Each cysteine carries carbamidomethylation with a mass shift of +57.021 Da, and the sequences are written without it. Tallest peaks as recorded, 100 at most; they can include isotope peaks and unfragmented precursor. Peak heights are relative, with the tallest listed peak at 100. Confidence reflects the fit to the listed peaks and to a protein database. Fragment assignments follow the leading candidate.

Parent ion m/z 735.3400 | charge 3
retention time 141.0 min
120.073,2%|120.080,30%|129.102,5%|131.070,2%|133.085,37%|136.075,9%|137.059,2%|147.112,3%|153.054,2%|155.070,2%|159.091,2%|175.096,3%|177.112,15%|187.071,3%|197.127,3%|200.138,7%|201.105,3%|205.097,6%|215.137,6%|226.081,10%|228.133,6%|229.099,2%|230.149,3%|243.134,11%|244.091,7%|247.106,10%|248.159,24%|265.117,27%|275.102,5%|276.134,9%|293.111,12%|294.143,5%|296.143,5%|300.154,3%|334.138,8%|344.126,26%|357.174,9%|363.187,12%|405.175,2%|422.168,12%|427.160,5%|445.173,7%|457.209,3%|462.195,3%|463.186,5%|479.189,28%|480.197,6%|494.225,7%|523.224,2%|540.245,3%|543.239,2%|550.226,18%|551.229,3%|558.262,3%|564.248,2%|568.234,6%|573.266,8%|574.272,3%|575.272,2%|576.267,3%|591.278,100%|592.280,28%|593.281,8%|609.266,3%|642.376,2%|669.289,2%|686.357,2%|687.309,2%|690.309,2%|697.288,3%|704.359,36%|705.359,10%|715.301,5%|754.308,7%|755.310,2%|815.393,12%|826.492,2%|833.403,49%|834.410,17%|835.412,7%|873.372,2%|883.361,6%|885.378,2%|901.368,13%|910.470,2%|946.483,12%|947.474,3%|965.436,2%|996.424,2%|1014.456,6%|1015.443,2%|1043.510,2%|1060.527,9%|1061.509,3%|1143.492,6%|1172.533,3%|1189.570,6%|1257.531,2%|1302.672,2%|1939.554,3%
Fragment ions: 120.080 imm(F); 129.102 y1-H2O; 136.075 imm(Y); 147.112 y1; 187.071 int. GE; 200.138 int. NI-CO; 201.105 int. PM-CO; 205.097 int. FG; 215.137 int. EI-CO; 226.081 int. EN-H2O; 228.133 int. NI; 229.099 int. PM; 230.149 y2-H2O; 243.134 int. EI; 244.091 int. EN; 248.159 y2; 265.117 a2; 275.102 b2-H2O; 276.134 int. FGA; 293.111 b2; 296.143 y5++; 300.154 int. GEI; 334.138 int. FGE; 344.126 int. PMD; 357.174 int. IEN; 363.187 y3; 405.175 int. AFGE; 422.168 b3-H2O; 445.173 int. PMDT; 457.209 int. LPMD; 479.189 b4-H2O; 480.197 b4-H2O isotope; 494.225 y4; 540.245 a5; 550.226 b5-H2O; 551.229 b5-H2O isotope; 568.234 b5; 573.266 y5-H2O; 574.272 y5-H2O isotope; 591.278 y5; 592.280 y5 isotope; 593.281 y5 2nd isotope; 686.357 y6-H2O; 687.309 a6; 697.288 b6-H2O; 704.359 y6; 705.359 y6 isotope; 715.301 b6; 754.308 b7-H2O; 755.310 b7-H2O isotope; 815.393 y7-H2O; 833.403 y7; 834.410 y7 isotope; 835.412 y7 2nd isotope; 873.372 a8; 883.361 b8-H2O; 901.368 b8; 946.483 y8; 1014.456 b9; 1043.510 y9-NH3; 1060.527 y9; 1143.492 b10; 1172.533 y10-NH3; 1189.570 y10; 1257.531 b11
Peptide matches:
1. EYFGAFGEIENIELPMDTK via the M+1 peak: probable, 90%
Chemical formula: C100H147N21O33S
Share of listed intensity explained: 83%
Source protein: Heterogeneous nuclear ribonucleoprotein D-like (HNRNPDL, O14979)
Location: 251-269
Organism: Homo sapiens

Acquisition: Taxonomy: Homo sapiens. Experimental condition: run type: fraction series; strain: HEK293; material: cells; dose: 1 mg peptide; fraction: 02. Peptides were produced with trypsin as the protease. Ion dissociation was performed by HCD.